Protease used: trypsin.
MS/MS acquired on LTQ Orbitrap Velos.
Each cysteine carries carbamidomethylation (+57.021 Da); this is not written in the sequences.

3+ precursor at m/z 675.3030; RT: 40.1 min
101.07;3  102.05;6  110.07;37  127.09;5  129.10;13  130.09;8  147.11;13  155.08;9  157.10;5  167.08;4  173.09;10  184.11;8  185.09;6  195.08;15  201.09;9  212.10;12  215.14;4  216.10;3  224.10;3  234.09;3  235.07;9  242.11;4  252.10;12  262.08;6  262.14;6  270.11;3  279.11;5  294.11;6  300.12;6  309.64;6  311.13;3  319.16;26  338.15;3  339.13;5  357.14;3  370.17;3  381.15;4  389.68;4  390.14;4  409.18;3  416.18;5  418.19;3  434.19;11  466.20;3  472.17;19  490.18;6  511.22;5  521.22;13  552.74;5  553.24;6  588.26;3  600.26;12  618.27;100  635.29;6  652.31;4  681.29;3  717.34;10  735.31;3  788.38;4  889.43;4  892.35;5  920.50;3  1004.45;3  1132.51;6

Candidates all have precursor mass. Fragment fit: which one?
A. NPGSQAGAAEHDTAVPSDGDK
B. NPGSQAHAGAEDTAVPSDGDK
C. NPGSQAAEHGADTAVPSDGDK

C

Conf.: 0.99
Fragment assignments: 147.11 = y1; 262.14 = y2; 319.16 = y3; 434.19 = y4; 521.22 = y5; 618.27 = y6; 309.64 = y6 2+; 717.34 = y7; 788.38 = y8; 889.43 = y9; 1004.45 = y10; 1132.51 = y12; 635.29 = y13 2+; 212.10 = b2; 129.10 = y1-H2O; 130.09 = y1-NH3; 416.18 = y4-H2O; 600.26 = y6-H2O; 195.08 = b2-NH3; 252.10 = b3-NH3; 338.15 = b4-H2O; 339.13 = b4-NH3; 466.20 = b5-H2O; 184.11 = a2; 127.09 = internal-PG-CO; 155.08 = internal-PG; 157.10 = internal-PS-CO; 167.08 = internal-PS-H2O; 173.09 = internal-TA; 185.09 = internal-PS; 201.09 = internal-AE; 216.10 = internal-SQ; 224.10 = internal-PGS-H2O; 242.11 = internal-PGS; 300.12 = internal-PSD; 357.14 = internal-PSDG; 370.17 = internal-PGSQ; 381.15 = internal-HGAD; 409.18 = internal-AAEH; 472.17 = internal-PSDGD; 101.07 = imm(Q); 102.05 = imm(E); 110.07 = imm(H)